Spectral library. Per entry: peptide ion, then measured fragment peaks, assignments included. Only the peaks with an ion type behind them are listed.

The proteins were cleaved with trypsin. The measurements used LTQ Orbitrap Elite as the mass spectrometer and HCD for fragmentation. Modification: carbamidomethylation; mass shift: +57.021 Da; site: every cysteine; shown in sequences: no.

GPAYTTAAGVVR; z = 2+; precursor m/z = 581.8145
127.087 36.50 [a2]
136.076 31.13 [immonium Y]
141.102 6.35 [int(PA-CO)]
155.082 48.34 [b2]
169.098 7.69 [int(PA)]
173.093 13.81 [int(TA)]
175.120 22.12 [y1]
226.119 62.35 [b3]
244.131 6.33 [int(TAA)]
361.187 30.18 [a4]
389.182 6.49 [b4]
430.278 11.27 [y4]
501.320 20.29 [y5]
572.353 15.64 [y6]
673.399 49.10 [y7]
757.414 5.52 [y8-NH3]
774.449 100.00 [y8]
937.506 52.15 [y9]
1008.548 39.70 [y10]
Probability: 99%

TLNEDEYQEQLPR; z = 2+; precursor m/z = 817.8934
175.120 39.70 [y1]
187.144 100.00 [a2]
215.139 53.92 [b2]
272.170 17.56 [y2]
329.181 38.39 [b3]
642.352 14.73 [y5]
701.815 21.95 [y11-H2O++]
753.383 41.67 [y6-NH3]
808.893 53.92 [parent-H2O++]
933.461 17.70 [y7]
1160.533 43.27 [y9-NH3]
1177.536 14.70 [y9]
1306.592 25.80 [y10]
1420.638 39.18 [y11]
Probability: 90%

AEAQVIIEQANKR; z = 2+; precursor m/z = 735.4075
173.092 10.62 [a2]
175.119 11.85 [y1]
200.104 18.11 [int(AQ)]
201.087 31.98 [b2]
228.137 5.32 [int(QV)]
272.125 11.58 [b3]
299.170 9.57 [int(AQV)]
400.183 30.24 [b4]
486.291 8.98 [y8++]
488.294 6.69 [y4]
499.253 27.14 [b5]
535.825 9.76 [y9++]
599.848 10.81 [y10++]
616.354 11.80 [y5]
635.372 25.74 [y11++]
745.395 40.79 [y6]
858.480 60.35 [y7]
971.564 100.00 [y8]
1070.635 41.22 [y9]
1198.693 11.51 [y10]
Probability: 99%

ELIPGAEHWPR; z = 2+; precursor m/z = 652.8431
175.120 14.78 [y1]
215.141 29.45 [a2]
243.134 49.26 [b2]
272.172 8.30 [y2]
355.163 8.63 [int(PGAE)]
458.248 8.16 [y3]
475.237 90.11 [y8++]
531.775 6.95 [y9++]
595.310 6.81 [y4]
724.359 9.58 [y5]
795.396 7.85 [y6]
852.423 14.29 [y7]
932.427 12.49 [y8-NH3]
949.466 100.00 [y8]
Probability: 99%